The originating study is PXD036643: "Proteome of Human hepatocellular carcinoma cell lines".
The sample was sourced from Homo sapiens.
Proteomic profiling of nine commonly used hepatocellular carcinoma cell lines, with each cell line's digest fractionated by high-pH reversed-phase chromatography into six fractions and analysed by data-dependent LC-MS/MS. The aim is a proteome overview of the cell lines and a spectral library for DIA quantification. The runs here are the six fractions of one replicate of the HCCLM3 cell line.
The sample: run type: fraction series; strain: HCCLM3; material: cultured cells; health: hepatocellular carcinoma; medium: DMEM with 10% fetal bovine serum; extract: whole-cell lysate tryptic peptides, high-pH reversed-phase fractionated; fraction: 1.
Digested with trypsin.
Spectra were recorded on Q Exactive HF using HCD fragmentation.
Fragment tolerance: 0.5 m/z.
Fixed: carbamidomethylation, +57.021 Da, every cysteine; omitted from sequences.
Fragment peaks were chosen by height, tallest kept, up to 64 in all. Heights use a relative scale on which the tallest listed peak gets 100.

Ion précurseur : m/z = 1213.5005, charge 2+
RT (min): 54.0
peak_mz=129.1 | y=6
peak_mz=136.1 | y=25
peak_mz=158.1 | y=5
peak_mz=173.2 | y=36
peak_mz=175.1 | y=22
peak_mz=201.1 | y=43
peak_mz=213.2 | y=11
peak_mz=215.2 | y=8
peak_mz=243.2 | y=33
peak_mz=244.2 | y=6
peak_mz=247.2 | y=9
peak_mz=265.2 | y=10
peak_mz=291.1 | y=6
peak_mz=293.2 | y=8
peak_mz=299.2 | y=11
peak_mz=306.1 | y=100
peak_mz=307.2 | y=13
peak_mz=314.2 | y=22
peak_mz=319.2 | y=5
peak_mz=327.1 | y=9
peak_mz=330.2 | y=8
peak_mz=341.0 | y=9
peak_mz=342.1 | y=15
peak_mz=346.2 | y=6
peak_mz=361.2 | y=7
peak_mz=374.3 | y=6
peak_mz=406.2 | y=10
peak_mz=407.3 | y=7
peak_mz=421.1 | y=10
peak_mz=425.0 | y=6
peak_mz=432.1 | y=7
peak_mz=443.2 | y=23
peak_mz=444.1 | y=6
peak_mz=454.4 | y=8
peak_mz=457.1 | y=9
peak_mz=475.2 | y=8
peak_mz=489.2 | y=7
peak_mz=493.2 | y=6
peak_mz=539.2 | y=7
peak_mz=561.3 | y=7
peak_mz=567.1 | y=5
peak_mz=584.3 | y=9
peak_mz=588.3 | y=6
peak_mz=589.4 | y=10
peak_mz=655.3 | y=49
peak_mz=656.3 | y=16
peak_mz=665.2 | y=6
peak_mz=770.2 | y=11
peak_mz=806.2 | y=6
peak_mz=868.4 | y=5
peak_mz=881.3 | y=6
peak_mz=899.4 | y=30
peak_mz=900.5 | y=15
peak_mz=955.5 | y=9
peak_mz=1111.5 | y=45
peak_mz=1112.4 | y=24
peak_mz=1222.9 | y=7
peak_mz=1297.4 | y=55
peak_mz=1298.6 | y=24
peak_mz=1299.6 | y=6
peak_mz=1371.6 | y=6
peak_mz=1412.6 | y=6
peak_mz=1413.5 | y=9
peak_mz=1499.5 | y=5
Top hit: TVIEYYSASN(+0.98)GEPDEDAYDMR
Confidence in the match: fairly confident, 90%
Elemental formula: C103H148N24O42S
Monoisotopic mass: 2424.9904 Da
Intensity explained: 59%
From protein: N-alpha-acetyltransferase 20 (NAA20, P61599)
Position in protein: 133-153
Protein's organism: Homo sapiens
Measured neutral mass: 2424.986 Da
Order not fixed by the main ion series: T1-V2, Y5-A8, S9-N10, G11-E12, P13-E15
Fragment assignments: 136.1 (immonium Y) | 158.1 (y1-NH3) | 173.2 (a2) | 175.1 (y1) | 201.1 (b2) | 306.1 (y2) | 314.2 (b3) | 421.1 (y3) | 443.2 (b4) | 444.1 (b4 13C) | 567.1 (y4-NH3) | 584.3 (y4) | 588.3 (b5-H2O) | 655.3 (y5) | 656.3 (y5 13C) | 770.2 (y6) | 881.3 (y7-H2O) | 899.4 (y7 or a8) | 1111.5 (y9) | 1297.4 (y11) | 1298.6 (y11 13C) | 1499.5 (y13)